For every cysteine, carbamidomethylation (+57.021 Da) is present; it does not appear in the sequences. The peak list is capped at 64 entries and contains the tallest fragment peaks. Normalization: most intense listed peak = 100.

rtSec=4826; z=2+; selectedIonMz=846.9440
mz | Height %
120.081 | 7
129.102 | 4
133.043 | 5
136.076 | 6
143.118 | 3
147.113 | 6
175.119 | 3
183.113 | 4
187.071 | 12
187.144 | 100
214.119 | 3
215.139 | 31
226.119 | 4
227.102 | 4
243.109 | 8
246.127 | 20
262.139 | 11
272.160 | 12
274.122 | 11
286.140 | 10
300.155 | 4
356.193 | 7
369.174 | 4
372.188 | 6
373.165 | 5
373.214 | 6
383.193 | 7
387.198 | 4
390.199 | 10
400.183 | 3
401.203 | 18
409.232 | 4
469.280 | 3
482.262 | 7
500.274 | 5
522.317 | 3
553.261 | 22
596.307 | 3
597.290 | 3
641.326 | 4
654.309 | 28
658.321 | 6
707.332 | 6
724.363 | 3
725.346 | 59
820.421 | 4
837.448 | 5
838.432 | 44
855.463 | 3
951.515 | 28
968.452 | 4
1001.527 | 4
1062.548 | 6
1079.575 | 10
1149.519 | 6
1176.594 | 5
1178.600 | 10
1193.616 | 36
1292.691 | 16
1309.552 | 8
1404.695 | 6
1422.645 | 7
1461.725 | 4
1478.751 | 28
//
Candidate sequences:
  TIGEVNQLIATYQDK [99%]
Intensity explained: 81% | Bonds covered: 13 of 14 | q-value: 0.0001 | Species: Giardia intestinalis | Measured neutral mass: 1691.873 Da
Annotated peaks:
y1-H2O	129.102
imm Y	136.076
y1	147.113
internal-GE	187.071
a2	187.144
internal-VN	214.119
b2	215.139
internal-NQ	243.109
y2	262.139
b3	272.160
internal-GEV	286.140
internal-IGE	300.155
internal-NQL	356.193
y3-H2O	372.188
b4-H2O	383.193
y3	390.199
internal-GEVN	400.183
b4	401.203
internal-NQLI	469.280
b5-H2O	482.262
b5	500.274
y4	553.261
b6-H2O	596.307
b6-NH3	597.290
y5	654.309
y6-H2O	707.332
b7-H2O	724.363
y6	725.346
y7-H2O	820.421
b8-H2O	837.448
y7	838.432
b8	855.463
y8	951.515
y9-NH3	1062.548
y9	1079.575
y10-NH3	1176.594
y10	1193.616
y11	1292.691
y12-NH3	1404.695
y13-NH3	1461.725
y13	1478.751

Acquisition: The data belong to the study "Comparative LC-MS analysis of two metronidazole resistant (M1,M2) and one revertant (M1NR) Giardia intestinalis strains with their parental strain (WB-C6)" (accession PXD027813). Taxonomy: Giardia lamblia ATCC 50803. The peptides come from proteins digested with trypsin. Spectra from Q Exactive Plus, fragmentation method HCD.